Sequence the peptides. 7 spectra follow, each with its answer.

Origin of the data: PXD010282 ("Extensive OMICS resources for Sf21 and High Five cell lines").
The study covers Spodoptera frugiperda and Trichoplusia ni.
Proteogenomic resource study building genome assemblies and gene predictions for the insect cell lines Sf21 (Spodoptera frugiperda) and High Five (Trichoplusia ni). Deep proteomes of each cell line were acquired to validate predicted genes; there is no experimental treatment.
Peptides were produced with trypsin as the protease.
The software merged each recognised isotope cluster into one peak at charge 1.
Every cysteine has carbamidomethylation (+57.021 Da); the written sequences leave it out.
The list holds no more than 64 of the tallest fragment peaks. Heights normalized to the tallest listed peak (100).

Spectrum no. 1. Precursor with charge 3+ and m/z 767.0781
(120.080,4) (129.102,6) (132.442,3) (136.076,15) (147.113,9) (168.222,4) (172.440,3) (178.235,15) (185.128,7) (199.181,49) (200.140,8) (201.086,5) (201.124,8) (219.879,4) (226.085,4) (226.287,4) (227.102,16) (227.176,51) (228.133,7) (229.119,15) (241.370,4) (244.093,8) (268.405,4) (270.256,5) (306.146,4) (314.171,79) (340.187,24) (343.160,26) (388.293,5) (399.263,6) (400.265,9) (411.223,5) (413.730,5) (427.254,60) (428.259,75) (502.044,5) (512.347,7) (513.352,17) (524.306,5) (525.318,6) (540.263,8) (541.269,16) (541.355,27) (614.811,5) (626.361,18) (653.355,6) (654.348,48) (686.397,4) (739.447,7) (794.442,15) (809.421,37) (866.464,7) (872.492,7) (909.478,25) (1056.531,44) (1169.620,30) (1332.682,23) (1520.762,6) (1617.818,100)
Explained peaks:
ion	m/z
y1 +K	147.113
y3 +KL	388.293
y6 +YQD	794.442
y8 +FD	1056.531
y9 +L	1169.620
y10 +Y	1332.682
y12 +ST	1520.762
y13 +P	1617.818
b2 +IL	227.176
y1-H2O	129.102
a2	199.181
internal NL-CO	200.140
internal VE-CO	201.124
internal NL	228.133
internal VE	229.119
internal EN	244.093
internal VEN	343.160
imm(F)	120.080
imm(Y)	136.076
Potential peptides:
* ILVENLPSTYLFDYQDKLK, 99%
PTMs: none
Theoretical neutral mass: 2298.2148 Da
Mass error: -1.0 ppm
Share of listed intensity explained: 42%
Cleavages seen: 9 of 18
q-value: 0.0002
Protein match: Uncharacterized protein LOC113493678 isoform X1 (LOC113493678, A0A7E5VGM4)
Species: Trichoplusia ni

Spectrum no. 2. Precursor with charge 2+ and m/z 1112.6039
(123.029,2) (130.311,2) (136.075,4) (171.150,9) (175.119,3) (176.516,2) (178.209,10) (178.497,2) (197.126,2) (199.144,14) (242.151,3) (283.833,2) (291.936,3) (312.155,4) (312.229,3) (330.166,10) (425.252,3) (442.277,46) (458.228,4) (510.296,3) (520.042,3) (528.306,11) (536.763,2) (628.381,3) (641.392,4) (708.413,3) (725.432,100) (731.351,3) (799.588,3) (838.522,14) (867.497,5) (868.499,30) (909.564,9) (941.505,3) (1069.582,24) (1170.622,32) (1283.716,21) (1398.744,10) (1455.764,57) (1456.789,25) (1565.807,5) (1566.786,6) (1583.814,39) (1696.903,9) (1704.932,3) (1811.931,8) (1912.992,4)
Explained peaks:
ion	m/z
y1 +R	175.119
y4 +PVA	442.277
y6 +SV	628.381
y7 +P	725.432
y8 +L	838.522
y9 +A	909.564
y10 +C	1069.582
y11 +T	1170.622
y12 +L	1283.716
y13 +D	1398.744
y14 +G	1455.764
y15 +Q	1583.814
y16 +L	1696.903
y17 +D	1811.931
y18 +T	1912.992
b2 +VV	199.144
b3 +L	312.229
b5 +TD	528.306
b6 +L	641.392
b9 +QGD	941.505
y4-NH3	425.252
y7-NH3	708.413
y15-H2O	1565.807
y15-NH3	1566.786
b5-H2O	510.296
a2	171.150
internal LQ	242.151
internal LTD-H2O	312.155
internal LTD	330.166
internal TDLQ	458.228
Potential peptides:
* VVLTDLQGDLTCALPSVPVAR, 99%
PTMs: only the fixed ones
Theoretical neutral mass: 2223.1933 Da
Mass error: -0.0 ppm
Share of listed intensity explained: 82%
Cleavages seen: 16 of 20
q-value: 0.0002

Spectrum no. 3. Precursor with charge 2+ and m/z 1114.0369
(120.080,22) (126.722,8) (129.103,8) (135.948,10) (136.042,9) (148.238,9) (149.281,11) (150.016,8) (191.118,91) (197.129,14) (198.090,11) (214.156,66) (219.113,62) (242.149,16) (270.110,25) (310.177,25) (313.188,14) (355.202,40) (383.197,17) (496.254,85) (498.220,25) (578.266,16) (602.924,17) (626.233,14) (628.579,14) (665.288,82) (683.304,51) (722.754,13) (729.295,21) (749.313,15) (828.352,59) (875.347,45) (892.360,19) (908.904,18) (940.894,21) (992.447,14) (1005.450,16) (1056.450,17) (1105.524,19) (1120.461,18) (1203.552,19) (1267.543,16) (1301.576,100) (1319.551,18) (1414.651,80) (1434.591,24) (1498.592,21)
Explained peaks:
ion	m/z
y2 +YK	310.177
y3 +W	496.254
y10	1301.576
y11 +L	1414.651
b2 +QI	242.149
b3 +A	313.188
y1-H2O	129.103
b4-NH3	383.197
b7-NH3	683.304
a2	214.156
parent-NH3²⁺	1105.524
Potential peptides:
* QIASGNEILGNDNEYIWYK, 90%
PTMs: none
Theoretical neutral mass: 2226.0593 Da
Mass error: -0.0 ppm
Share of listed intensity explained: 36%
Cleavages seen: 6 of 18
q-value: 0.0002
Protein match: Uncharacterized protein LOC113507617 (LOC113507617, A0A7E5X1D7)
Species: Trichoplusia ni

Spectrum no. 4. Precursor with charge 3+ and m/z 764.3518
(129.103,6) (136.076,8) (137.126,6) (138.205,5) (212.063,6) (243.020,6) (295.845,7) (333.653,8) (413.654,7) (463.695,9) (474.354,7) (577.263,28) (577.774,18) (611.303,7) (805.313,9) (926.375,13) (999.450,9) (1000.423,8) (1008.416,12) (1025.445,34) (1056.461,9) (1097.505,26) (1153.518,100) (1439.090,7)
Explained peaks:
ion	m/z
y5	611.303
y8 +MEQ	999.450
y9 +G	1056.461
y10 +P	1153.518
y10²⁺	577.263
b8	926.375
b8²⁺	463.695
b9 +V	1025.445
y1-H2O	129.103
b9-NH3	1008.416
imm(Y)	136.076
Potential peptides:
* NPENNHGYVLPGMEQFDTTK, 90%
PTMs: none
Theoretical neutral mass: 2290.0324 Da
Mass error: +0.5 ppm
Share of listed intensity explained: 66%
Cleavages seen: 6 of 19
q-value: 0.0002
Protein match: UPF0676 protein C1494.01-like (LOC113492540, A0A7E5VC08)
Species: Trichoplusia ni

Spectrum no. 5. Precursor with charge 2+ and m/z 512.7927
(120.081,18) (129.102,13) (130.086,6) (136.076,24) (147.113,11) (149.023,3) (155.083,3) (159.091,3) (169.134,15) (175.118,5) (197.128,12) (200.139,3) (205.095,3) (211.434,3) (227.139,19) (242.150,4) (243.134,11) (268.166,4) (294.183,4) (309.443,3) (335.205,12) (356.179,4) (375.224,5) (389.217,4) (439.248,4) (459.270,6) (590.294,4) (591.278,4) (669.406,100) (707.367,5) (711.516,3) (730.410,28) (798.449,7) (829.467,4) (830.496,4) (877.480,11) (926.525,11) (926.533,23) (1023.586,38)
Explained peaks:
ion	m/z
y1 +R	175.118
y4 +NVA	459.270
y6 +PL	669.406
y6²⁺	335.205
y7 +E	798.449
b2 +(ac)-AL	227.139
b3 +E	356.179
Potential peptides:
* (ac)-ALEPLNVAR, 98%
PTMs: acetylation on the N-terminus
Theoretical neutral mass: 1023.5713 Da
Mass error: -0.4 ppm
Share of listed intensity explained: 34%
Cleavages seen: 4 of 8
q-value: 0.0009
Protein match: Transcriptional adapter 1-like (LOC113507697, A0A7E5WZW8)
Species: Trichoplusia ni

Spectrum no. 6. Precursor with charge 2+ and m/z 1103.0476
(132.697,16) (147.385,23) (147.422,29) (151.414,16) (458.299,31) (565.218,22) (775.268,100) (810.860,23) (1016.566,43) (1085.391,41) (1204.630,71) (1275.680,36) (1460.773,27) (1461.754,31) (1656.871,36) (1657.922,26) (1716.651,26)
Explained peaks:
ion	m/z
y4	458.299
y10	1016.566
y12 +TS	1204.630
y13 +A	1275.680
y15 +GQ	1460.773
y17 +PV	1656.871
Potential peptides:
* SESASSPVGQATSPTATSTPTIK, 90%
PTMs: none
Theoretical neutral mass: 2204.0808 Da
Mass error: -0.1 ppm
Share of listed intensity explained: 41%
Cleavages seen: 6 of 22
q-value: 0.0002
Protein match: Coronin (LOC113491793, A0A7E5V8Z5)
Species: Trichoplusia ni

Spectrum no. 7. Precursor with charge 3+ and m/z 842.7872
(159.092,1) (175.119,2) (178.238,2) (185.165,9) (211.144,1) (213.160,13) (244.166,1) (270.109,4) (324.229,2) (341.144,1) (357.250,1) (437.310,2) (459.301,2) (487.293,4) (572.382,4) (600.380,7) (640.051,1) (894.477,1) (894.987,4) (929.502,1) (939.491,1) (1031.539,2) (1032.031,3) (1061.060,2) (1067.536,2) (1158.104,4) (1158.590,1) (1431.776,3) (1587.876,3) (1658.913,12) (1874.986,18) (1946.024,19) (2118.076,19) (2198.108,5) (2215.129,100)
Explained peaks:
ion	m/z
y1 +R	175.119
y12	1431.776
y14 +GV	1587.876
y15 +A	1658.913
y16²⁺ +E	894.477
y17 +S	1874.986
y18 +A	1946.024
y20 +GD	2118.076
y21 +P	2215.129
b2 +VL	213.160
y21-NH3	2198.108
a2	185.165
internal PGD	270.109
internal PGDA	341.144
Potential peptides:
* VLVPGDASEAGVFSLRPATAYHIR, 90%
PTMs: none
Theoretical neutral mass: 2525.3391 Da
Mass error: +0.3 ppm
Share of listed intensity explained: 81%
Cleavages seen: 10 of 23
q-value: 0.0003
Protein match: Down syndrome cell adhesion molecule-like protein Dscam2 isoform X2 (LOC113497647, A0A7E5VXJ2)
Species: Trichoplusia ni